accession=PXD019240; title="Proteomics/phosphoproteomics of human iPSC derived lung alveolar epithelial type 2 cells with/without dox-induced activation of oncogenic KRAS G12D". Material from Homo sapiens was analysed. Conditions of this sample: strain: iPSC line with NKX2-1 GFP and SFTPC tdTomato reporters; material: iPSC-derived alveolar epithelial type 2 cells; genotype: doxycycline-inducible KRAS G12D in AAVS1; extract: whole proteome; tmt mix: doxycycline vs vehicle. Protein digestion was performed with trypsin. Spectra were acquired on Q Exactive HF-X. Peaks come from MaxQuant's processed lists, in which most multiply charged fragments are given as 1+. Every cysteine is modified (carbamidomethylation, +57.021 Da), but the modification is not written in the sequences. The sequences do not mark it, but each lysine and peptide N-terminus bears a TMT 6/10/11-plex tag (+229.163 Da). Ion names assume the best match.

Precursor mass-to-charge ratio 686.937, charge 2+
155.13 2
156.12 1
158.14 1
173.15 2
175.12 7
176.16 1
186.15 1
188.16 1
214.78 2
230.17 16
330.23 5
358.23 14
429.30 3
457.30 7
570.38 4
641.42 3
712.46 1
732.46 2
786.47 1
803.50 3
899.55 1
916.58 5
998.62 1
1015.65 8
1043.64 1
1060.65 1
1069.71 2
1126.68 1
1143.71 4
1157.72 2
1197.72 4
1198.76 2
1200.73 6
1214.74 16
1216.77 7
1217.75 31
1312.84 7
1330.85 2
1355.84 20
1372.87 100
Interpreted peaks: y1 = 175.12, y4 = 732.46, y5 = 803.50, y6 = 916.58, y7 = 1015.65, b1 = 358.23, b2 = 457.30, b3 = 570.38, b4 = 641.42, b5 = 712.46, b6 = 1069.71, b7 = 1198.76, y5-NH3 = 786.47, y6-NH3 = 899.55, y7-NH3 = 998.62, a1 = 330.23, a2 = 429.30, prec = 1372.87, cleaved tag = 230.17
Interpretation: QVLAAKER (99%)
Modified residues: only the fixed ones
Molecular formula: C55[13C]8H111N15[15N]2O16
Backbone bonds with an ion: 7 of 7
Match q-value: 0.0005
Protein match: Tumor protein D54 (TPD52L2, O43399)
Position in protein: 65-72
Stretches of unproven order: none